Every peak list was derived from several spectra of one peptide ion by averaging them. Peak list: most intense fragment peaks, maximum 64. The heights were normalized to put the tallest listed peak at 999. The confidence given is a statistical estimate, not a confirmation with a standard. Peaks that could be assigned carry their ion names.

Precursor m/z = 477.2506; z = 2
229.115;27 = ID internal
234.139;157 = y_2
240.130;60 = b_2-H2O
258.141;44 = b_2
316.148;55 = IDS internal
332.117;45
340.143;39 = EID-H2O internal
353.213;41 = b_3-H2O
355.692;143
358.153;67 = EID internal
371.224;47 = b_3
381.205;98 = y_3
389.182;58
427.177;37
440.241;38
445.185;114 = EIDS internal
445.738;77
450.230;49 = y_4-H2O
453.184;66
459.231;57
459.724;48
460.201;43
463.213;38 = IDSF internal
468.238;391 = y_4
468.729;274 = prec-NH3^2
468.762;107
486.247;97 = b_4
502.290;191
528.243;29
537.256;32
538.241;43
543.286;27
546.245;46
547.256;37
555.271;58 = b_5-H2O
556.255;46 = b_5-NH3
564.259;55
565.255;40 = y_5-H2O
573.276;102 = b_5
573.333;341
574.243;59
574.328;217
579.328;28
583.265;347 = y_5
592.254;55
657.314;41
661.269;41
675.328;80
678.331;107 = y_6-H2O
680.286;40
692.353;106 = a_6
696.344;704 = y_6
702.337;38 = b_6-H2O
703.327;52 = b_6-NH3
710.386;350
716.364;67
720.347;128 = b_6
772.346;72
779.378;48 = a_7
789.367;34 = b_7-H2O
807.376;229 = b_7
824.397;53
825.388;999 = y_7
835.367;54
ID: KEIDSFSK
Confidence: near certain
Modifications: none
Calculated mass: 952.4866 Da
Bonds covered: 7 of 7

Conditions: Sample organism: Zea mays. Fragmentation type: CID.